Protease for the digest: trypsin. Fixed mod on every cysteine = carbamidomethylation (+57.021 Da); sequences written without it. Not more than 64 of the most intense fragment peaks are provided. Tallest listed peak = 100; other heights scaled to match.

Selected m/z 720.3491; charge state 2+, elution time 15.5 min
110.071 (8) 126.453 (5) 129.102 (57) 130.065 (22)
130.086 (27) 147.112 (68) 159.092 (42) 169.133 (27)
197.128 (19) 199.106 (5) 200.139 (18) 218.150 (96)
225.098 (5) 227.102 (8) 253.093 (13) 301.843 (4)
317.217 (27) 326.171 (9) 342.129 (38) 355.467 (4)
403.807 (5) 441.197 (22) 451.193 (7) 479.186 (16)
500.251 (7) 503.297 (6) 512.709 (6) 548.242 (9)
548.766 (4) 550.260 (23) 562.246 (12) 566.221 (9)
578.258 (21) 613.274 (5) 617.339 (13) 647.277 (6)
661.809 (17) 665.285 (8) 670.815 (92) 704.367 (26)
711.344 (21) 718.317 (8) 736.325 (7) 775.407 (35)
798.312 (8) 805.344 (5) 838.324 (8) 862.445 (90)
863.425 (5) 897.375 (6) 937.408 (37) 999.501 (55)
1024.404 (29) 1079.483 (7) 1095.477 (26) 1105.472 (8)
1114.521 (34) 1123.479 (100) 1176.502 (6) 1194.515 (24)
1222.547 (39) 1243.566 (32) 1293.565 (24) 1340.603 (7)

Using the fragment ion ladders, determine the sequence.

The uncharged mass of the precursor at m/z 720.3491 (2+) is 1438.684 Da.

Reading from the C-terminal end, the y series starts at water plus a proton (19.018):
y1 147.112: +128.094 = K
y2 218.150: +71.038 = A
y3 317.217: +99.067 = V
y4 503.297: +186.080 = W
y? 617.339: +114.042 = tentatively N, or G + G
y? 704.367: +87.028 = S
y? 775.407: +71.040 = A
y? 862.445: +87.038 = S
y? 999.501: +137.056 = H
y? 1114.521: +115.020 = D
y? 1243.566: +129.045 = E
y? 1340.603: +97.037 = P
Gap from the last y ion to MH+: 99.09 = V

b fragments, read from the N-terminus, starting with one proton (1.007):
b2 197.128: +196.121 = a gap that could be P + V
b3 326.171: +129.043 = E
b4 441.197: +115.026 = D
b5 578.258: +137.061 = H
b6 665.285: +87.027 = S
b7 736.325: +71.040 = A
b? 937.408: +201.083 = a gap that could be N + S
b? 1123.479: +186.071 = W
b? 1222.547: +99.068 = V
b? 1293.565: +71.018 = A
Subtracting water and the last b ion from MH+: 128.12 = K

That gives VPEDHSAS<gap 114.042>WVAK; these steps do not settle the rest.

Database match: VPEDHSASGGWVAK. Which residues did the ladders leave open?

114.042 Da is GG, whose residues add up to 114.043.
Peptide mass: 1438.684 Da (calculated).

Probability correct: 99%
Ion assignments: b11 = 1123.479, y2 = 218.150, y13 2+ = 670.815, y9 = 862.445, y1 = 147.112, y1-H2O = 129.102, y10 = 999.501, Imm-W = 159.092, b12 = 1222.547, int(PED) = 342.129, b10 = 937.408, y8 = 775.407, y11 = 1114.521, y12 = 1243.566, a2 = 169.133, y1-NH3 = 130.086, y3 = 317.217, a11 = 1095.477, y7 = 704.367, b13 = 1293.565, a5 = 550.260, b4 = 441.197, b5 = 578.258, p-H2O 2+ = 711.344, b2 = 197.128, y2-H2O = 200.139, y13-H2O 2+ = 661.809, int(PEDH) = 479.186, int(DH) = 253.093, y6 = 617.339, b11 2+ = 562.246, b3 = 326.171, int(PEDHS) = 566.221, Imm-H = 110.071, b6 = 665.285, int(PE) = 227.102, b7-H2O = 718.317, b11-H2O = 1105.472, y13 = 1340.603, b7 = 736.325, y10 2+ = 500.251, y4 = 503.297, b6-H2O = 647.277, int(PE-CO) = 199.106, b8-H2O = 805.344, y12-H2O 2+ = 613.274, int(HS) = 225.098, y11-H2O 2+ = 548.766